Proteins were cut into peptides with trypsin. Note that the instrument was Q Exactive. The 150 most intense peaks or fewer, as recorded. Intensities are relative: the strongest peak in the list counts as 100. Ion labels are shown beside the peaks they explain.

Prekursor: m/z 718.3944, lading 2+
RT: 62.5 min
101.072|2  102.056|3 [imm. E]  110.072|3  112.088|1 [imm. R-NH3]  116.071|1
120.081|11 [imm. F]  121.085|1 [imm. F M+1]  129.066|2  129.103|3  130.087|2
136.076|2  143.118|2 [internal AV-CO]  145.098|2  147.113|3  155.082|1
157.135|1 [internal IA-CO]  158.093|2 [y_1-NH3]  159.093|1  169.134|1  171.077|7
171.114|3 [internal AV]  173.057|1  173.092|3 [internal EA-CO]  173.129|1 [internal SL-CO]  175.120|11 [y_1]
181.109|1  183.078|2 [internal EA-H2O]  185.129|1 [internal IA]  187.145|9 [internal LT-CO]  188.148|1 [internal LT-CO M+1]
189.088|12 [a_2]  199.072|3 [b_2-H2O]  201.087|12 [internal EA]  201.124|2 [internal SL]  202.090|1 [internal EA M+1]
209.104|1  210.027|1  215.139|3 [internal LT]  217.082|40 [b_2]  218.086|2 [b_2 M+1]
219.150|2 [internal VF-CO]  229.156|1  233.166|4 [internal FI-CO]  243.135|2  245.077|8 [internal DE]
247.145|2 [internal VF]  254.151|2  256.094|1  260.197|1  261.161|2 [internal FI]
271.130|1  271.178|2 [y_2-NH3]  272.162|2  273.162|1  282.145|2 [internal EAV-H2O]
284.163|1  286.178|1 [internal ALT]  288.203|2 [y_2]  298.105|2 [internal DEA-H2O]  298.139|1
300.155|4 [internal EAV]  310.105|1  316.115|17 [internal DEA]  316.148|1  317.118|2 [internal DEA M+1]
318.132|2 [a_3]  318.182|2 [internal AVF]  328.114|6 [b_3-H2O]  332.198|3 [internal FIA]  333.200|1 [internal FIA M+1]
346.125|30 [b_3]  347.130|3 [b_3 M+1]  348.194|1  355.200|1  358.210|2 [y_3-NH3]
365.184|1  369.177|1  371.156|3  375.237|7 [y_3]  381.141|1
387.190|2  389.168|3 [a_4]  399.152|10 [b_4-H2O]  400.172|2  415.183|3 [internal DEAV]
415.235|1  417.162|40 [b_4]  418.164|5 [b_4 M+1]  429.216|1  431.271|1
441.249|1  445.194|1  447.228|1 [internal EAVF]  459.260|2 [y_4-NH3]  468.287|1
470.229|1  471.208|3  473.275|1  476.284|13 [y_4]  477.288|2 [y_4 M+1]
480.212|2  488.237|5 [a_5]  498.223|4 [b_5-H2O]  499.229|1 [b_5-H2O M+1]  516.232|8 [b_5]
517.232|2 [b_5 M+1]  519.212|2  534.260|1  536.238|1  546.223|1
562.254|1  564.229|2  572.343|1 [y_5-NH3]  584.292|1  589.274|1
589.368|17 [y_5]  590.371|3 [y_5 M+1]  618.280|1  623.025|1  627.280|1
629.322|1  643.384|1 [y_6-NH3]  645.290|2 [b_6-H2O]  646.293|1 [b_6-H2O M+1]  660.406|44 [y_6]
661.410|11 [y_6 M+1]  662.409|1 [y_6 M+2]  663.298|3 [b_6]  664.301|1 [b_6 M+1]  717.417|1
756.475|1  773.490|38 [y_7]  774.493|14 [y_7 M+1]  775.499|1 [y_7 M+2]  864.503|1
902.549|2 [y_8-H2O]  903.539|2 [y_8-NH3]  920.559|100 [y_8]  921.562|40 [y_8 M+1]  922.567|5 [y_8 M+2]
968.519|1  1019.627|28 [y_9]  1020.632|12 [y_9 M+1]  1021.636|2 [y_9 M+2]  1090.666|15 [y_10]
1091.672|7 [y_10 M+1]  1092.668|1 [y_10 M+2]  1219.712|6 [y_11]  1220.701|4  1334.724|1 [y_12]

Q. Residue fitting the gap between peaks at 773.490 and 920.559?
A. Here the gap is 147.069, a match for phenylalanine (F) with its residue mass of 147.068.

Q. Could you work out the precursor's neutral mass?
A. 1434.774 Da, i.e. (m/z − 1.00728) × 2.

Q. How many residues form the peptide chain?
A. 13 residues in total.

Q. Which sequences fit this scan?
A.
#1 TDEAVFIALTSLR | very high